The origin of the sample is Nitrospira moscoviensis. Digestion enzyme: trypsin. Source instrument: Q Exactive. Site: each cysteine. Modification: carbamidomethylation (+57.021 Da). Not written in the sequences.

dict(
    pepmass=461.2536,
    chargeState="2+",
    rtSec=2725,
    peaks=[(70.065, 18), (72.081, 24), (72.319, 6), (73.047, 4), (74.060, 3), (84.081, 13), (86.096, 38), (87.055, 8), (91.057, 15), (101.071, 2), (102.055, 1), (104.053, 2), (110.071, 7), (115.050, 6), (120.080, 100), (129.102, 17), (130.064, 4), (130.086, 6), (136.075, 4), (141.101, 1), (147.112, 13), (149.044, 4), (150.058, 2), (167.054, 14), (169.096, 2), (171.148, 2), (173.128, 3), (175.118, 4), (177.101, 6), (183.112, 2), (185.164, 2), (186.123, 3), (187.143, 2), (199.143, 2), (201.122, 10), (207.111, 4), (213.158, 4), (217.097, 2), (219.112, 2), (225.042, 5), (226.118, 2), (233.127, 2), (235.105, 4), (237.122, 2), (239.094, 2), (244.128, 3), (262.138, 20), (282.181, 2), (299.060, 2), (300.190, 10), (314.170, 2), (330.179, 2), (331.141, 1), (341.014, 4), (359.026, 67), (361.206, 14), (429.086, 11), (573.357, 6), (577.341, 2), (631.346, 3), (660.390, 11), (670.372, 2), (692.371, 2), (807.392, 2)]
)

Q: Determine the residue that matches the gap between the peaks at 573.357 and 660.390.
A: The interval measures 87.033 and matches serine (S), residue mass 87.032.

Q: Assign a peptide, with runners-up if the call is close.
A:
  GGFSLVVDK - 99%

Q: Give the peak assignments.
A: 72.081 is Imm-V, 84.081 is Imm-K-NH3, 86.096 is Imm-L/I, 87.055 is a2, 115.050 is b2, 120.080 is Imm-F, 129.102 is y1-H2O, 130.086 is y1-NH3, 147.112 is y1, 171.148 is internal VV-CO, 173.128 is internal SL-CO, 183.112 is internal SL-H2O, 185.164 is internal LV-CO, 199.143 is internal VV, 201.122 is internal SL, 207.111 is internal FS-CO, 213.158 is internal LV, 217.097 is internal FS-H2O, 235.105 is internal FS, 244.128 is y2-H2O, 262.138 is y2, 282.181 is internal SLV-H2O, 300.190 is internal SLV, 314.170 is internal VVD, 331.141 is b4-H2O, 361.206 is y3, 573.357 is y5, 660.390 is y6

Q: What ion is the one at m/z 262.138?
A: The peak at m/z 262.138 is y2: the last 2 residues (DK), charge 1+.

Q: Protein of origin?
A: Putative Periplasmic chaperone Skp (NITMOv2_1689, A0A0K2GB62), residues 143 to 151.

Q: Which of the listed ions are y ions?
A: y1, y2, y3, y5 and y6.

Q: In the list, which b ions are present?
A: b2.